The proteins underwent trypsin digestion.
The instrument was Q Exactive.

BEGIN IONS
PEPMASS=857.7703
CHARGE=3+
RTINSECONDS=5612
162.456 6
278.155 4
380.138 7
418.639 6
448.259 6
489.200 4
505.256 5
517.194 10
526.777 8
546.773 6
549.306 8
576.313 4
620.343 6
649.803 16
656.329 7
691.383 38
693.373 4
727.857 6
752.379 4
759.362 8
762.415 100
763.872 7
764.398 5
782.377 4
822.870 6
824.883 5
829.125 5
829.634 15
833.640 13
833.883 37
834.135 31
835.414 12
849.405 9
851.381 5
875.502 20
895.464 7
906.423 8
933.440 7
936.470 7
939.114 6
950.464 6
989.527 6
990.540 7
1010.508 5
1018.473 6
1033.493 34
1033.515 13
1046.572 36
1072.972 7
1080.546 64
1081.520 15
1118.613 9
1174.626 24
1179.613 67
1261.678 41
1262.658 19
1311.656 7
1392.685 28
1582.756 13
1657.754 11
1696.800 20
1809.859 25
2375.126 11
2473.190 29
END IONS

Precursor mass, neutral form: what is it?
Multiplying (m/z − 1.00728) by 3 gives a neutral mass of 2570.289 Da.

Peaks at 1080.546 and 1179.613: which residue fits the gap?
The spacing comes out at 99.067. That corresponds to valine (V), residue mass 99.068.

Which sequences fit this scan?
TKEQASHLGGAVMSGAGNIAAATGLMK
Probability correct: 0.99

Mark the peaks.
y(2) 278.155; y(4) 448.259; b(10)^2 505.256; y(5) 549.306; y(6) 620.343; y(7) 691.383; b(15)^2 727.857; y(8) 762.415; b(7) 782.377; y(9) 875.502; b(8) 895.464; y(11) 1046.572; b(11) 1080.546; y(13) 1174.626; b(12) 1179.613; y(14) 1261.678; y(15) 1392.685; b(17) 1582.756; b(18) 1696.800

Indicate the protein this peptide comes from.
Beta-synuclein (LOC113057614, A0A6P6L8J5, Carassius auratus), residues 55 to 81.